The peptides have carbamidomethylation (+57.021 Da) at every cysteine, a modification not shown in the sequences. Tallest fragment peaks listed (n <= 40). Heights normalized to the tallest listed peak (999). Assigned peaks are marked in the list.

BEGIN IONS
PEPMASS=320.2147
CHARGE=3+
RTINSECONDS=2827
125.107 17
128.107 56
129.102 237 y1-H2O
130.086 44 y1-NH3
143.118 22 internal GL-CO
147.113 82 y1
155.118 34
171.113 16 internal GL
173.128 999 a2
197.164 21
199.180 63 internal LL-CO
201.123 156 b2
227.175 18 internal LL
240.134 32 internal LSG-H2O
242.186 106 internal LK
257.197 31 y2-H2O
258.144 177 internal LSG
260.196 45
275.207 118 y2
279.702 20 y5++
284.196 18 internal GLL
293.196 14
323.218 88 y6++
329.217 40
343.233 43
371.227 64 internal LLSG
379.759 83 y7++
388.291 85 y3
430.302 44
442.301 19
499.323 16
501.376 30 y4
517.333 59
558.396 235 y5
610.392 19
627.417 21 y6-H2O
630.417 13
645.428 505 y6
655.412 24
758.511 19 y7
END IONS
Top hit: SLLSGLLKK [0.99]
Mods: none | Chemical formula: C44H83N11O12 | Monoisotopic mass: 957.6223 Da | Precursor mass error: +0.0 ppm | Taxon: Homo sapiens | Stretches of unproven order: S1-L2

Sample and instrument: Organism of origin: Homo sapiens. Digest: trypsin. For these spectra the fragmentation method was HCD.